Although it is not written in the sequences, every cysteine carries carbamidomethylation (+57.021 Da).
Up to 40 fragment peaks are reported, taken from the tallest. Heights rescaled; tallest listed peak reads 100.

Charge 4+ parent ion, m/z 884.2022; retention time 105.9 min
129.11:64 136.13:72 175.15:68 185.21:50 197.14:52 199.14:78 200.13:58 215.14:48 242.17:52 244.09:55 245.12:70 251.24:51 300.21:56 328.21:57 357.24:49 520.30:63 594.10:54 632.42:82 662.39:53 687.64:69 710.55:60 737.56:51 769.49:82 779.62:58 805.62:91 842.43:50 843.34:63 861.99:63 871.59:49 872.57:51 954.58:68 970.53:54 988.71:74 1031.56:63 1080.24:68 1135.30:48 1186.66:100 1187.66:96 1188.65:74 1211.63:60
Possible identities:
1. IQDQVVHVAGDTISYGQLADIVDDVLHTEVQR 90%
Modified residues: none | Molecular formula: C153H245N43O53 | Precursor error: -0.0 ppm | Share of listed intensity explained: 33% | Organism: Mycolicibacterium smegmatis | Neutral mass: 3532.780 Da | Residues whose order the peaks leave open: I1-Q2, Q4-V8, A9-D11, T12-Y15, Q17-L18, A19-V22, D23-L26, T28-Q31
What each peak is: [(136.13, "immonium Y"), (175.15, "y1"), (242.17, "b2"), (357.24, "b3"), (632.42, "y5"), (769.49, "y6"), (805.62, "y14^2"), (842.43, "b16^2"), (872.57, "y24^3"), (954.58, "y17^2"), (1186.66, "y21^2"), (1211.63, "y10")]

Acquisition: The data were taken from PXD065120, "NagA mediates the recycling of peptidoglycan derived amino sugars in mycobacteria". The analysed material came from Mycolicibacterium smegmatis. Sample conditions: material: whole cells; medium: Middlebrook 7H9; time: mid-exponential phase (OD600 0.8); genotype: wild type. Proteins were proteolysed with trypsin. The instrument in this experiment was Orbitrap Fusion. Expect fragment mass errors of up to 0.5 m/z.